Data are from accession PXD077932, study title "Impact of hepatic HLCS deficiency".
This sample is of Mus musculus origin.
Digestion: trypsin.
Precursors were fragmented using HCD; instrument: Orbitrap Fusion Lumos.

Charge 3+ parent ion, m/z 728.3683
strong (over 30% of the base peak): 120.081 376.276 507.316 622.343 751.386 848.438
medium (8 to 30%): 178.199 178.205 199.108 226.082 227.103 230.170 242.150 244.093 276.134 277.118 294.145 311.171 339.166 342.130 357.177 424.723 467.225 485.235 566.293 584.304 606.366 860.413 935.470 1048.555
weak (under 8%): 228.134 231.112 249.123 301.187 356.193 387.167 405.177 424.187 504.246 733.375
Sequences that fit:
1. ENLQVFEFQLSPEDMK(+229.16), high, 99%
Elemental formula: C95[13C]4H152N21[15N]O31S; Theoretical neutral mass: 2182.0819 Da; Precursor error: +0.5 ppm; Cleavages seen: 12 of 15; Source protein: Aldo-keto reductase family 1, member C12 (Akr1c12, Q91X42); Location: 279-294; Organism: Mus musculus; Order taken from the database: E1-N2, F6-E7, F8-Q9
Peak identities: 848.44: y5, 507.32: y2, 622.34: y3, 376.28: y1, 751.39: y4, 120.08: imm(F), 935.47: y6, 230.17: cleaved tag, 339.17: b3-H2O, 244.09: b2, 277.12: internal FE, 424.72: y5++, 276.13: internal FQ, 199.11: internal PE-CO, 467.23: b4-H2O, 342.13: internal PED, 226.08: b2-H2O, 242.15: internal LQ, 566.29: b5-H2O, 357.18: b3, 227.10: internal PE, 584.30: b5, 485.24: b4, 1048.56: y7, 860.41: b7, 356.19: internal NLQ, 249.12: internal FE-CO, 228.13: internal NL, 733.38: y4-H2O, 387.17: internal EFQ-H2O, 405.18: internal EFQ, 504.25: internal QVFE, 424.19: internal FEF